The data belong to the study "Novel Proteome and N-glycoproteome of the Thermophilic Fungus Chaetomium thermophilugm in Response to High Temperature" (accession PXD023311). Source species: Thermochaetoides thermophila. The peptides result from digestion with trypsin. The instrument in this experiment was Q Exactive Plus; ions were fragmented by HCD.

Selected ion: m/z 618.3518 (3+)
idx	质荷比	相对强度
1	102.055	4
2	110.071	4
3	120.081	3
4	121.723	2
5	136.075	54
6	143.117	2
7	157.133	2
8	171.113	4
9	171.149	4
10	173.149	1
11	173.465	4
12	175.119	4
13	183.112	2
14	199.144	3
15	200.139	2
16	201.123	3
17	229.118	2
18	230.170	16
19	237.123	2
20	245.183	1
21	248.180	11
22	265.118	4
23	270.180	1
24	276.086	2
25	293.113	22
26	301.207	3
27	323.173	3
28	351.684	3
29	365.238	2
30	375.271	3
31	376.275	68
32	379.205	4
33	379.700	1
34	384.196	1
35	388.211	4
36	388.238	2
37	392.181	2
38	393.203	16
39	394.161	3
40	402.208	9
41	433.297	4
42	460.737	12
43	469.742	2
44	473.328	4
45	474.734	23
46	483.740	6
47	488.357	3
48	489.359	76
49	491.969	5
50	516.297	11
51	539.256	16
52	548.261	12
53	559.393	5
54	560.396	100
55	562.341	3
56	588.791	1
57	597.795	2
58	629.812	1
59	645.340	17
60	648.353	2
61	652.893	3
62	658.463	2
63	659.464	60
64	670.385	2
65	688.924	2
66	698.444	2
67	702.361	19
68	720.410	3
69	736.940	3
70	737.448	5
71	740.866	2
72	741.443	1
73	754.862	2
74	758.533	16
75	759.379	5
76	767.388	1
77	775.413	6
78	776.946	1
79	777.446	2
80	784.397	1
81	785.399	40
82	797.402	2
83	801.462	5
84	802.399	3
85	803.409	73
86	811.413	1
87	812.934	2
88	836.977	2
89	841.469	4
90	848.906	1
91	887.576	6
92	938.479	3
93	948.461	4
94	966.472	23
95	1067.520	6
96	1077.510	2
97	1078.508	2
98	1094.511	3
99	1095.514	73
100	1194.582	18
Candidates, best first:
- (tmt)-ASQEGTYEVVAIK(tmt) (99%)
PTMs: a TMT 6/10/11-plex tag on the N-terminus and a TMT 6/10/11-plex tag on K13
Precursor error: -0.6 ppm
Share of listed intensity explained: 75%
Bond coverage: 12 of 12
Organism: Chaetomium thermophilum
Observed mass: 1852.034 Da
Residues the ladder does not order: none
Ions assigned:
  560.40 y3
  489.36 y2
  803.41 b6
  1095.51 b8
  376.28 y1
  659.46 y4
  136.08 imm Y
  785.40 b6-H2O
  966.47 b7
  293.11 int(YE)
  702.36 b5
  1194.58 b9
  645.34 b4
  230.17 tag ion
  758.53 y5
  516.30 b3
  887.58 y6
  775.41 a6
  1067.52 a8
  171.11 int(VA)
  102.06 imm E
  265.12 int(TY)
  171.15 int(VV-CO)
  948.46 b7-H2O
  938.48 a7
  199.14 int(VV)
  201.12 int(EV-CO)
  394.16 int(TYE)
  301.21 b1
  143.12 int(VA-CO)
  229.12 int(EV)
  392.18 int(YEV)
  237.12 int(TY-CO)
  1078.51 b8-H2O isotope
  388.24 b2
  1077.51 b8-H2O
  270.18 int(VVA)
  245.18 y2^2